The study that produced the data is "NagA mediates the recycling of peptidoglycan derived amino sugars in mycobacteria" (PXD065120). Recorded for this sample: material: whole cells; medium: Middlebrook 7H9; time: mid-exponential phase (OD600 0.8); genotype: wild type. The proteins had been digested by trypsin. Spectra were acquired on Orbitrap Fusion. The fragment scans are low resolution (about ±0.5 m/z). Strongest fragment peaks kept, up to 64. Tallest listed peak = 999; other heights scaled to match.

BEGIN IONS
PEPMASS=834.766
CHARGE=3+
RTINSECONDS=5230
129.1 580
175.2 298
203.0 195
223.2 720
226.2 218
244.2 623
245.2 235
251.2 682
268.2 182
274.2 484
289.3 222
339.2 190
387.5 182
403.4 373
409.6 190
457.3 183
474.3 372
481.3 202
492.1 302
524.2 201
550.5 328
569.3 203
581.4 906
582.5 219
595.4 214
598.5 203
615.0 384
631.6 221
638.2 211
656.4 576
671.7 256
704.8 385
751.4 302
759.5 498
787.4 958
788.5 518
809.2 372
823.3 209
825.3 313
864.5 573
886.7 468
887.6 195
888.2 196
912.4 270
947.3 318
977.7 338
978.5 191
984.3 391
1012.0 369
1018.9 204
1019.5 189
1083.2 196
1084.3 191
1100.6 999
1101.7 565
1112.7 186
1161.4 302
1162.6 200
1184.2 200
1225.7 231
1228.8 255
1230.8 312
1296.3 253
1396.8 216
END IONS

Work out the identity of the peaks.
175.2 -> y1 | 274.2 -> y2 | 403.4 -> y3 | 631.6 -> y5 | 787.4 -> y7 | 886.7 -> y8 | 1100.6 -> y10 | 1228.8 -> y11 | 615.0 -> y11²⁺ | 671.7 -> y12²⁺ | 1012.0 -> y18²⁺ | 251.2 -> b2 | 481.3 -> b4 | 409.6 -> b7²⁺ | 474.3 -> b8²⁺ | 524.2 -> b9²⁺ | 1161.4 -> b10 | 581.4 -> b10²⁺ | 638.2 -> b11²⁺ | 759.5 -> b13²⁺ | 809.2 -> b14²⁺ | 984.3 -> b18-H2O²⁺ | 223.2 -> a2 | 788.5 -> y7 M+1 | 887.6 -> y8 M+1 | 1101.7 -> y10 M+1 | 1162.6 -> b10 M+1

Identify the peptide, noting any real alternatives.
HLDDVTHEVDIKDVVGVIDEVR 0.99

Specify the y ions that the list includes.
y1, y2, y3, y5, y7, y8, y10, y11, y12 and y18.

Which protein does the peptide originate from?
Alcohol dehydrogenase (MSMEG_2079, A0QU52), residues 295 to 316.